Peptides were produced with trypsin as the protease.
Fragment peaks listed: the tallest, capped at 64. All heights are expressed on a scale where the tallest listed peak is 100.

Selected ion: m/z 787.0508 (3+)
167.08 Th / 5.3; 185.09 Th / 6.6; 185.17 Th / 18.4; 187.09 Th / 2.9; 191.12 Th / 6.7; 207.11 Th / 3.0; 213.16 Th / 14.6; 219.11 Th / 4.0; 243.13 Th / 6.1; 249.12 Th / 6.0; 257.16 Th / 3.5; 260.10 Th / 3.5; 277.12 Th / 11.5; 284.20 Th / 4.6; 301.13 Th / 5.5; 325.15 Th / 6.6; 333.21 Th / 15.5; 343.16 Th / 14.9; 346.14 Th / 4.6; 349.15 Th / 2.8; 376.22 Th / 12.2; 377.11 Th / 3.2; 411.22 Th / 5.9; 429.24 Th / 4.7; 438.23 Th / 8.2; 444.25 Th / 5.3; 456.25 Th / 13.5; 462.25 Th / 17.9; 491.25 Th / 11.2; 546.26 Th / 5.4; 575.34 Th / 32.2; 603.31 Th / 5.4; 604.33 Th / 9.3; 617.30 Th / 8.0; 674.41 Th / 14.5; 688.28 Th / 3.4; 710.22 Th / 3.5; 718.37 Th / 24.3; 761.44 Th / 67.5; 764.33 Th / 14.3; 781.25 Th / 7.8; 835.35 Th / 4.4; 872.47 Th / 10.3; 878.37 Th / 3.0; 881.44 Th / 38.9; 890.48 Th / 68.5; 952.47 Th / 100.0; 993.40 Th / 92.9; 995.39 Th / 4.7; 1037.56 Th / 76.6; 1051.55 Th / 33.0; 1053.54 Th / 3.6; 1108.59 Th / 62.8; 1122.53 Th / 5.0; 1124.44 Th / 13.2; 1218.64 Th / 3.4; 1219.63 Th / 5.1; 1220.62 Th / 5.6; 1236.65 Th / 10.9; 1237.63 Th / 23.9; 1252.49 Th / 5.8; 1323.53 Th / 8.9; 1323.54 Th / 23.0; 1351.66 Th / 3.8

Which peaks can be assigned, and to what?
185.17 is a2+, 213.16 is b2+, 284.20 is b3+, 333.21 is y3+, 377.11 is int M(ox)ND, 429.24 is int SVLE, 444.25 is y4-H2O+, 462.25 is y4+, 546.26 is b5+, 575.34 is y5+, 617.30 is b6+, 674.41 is y6+, 761.44 is y7+, 764.33 is b7+, 878.37 is b8+, 993.40 is b9+, 1124.44 is b10+, 1252.49 is b11+, 1323.54 is b12+

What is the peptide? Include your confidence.
VLADM(ox)AM(ox)NDMQAFKSVLESVK [probable]; or VLADM(ox)AMNDM(ox)QAFKSVLESVK [outside chance]
Localization is not certain.
Probable second peptide in the scan: SATTLFGSGWNWVAYNLDTQK (3+), giving 376.22 is y3+, 491.25 is y4+, 604.33 is y5+, 718.37 is y6+, 881.44 is y7+, 952.47 is y8+, 1051.55 is y9+, 1122.53 is b11+, 1237.63 is y10+, 1351.66 is y11+